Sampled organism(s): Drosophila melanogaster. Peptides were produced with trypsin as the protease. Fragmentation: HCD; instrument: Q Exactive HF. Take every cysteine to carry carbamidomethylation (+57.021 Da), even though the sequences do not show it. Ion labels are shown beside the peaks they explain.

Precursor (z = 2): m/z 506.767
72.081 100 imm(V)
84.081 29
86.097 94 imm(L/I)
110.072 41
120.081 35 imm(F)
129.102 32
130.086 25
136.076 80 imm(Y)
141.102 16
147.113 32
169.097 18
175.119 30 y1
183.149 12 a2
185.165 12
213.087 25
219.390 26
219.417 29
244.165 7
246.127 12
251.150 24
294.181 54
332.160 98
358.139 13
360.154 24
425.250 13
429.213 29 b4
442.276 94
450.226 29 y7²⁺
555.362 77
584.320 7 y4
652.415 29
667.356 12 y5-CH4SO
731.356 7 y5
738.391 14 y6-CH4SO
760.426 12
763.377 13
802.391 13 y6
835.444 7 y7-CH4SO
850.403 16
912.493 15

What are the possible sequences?
LPAM(ox)VYFR
How sure: confident

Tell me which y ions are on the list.
y1, y4, y5, y6 and y7.

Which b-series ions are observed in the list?
b4.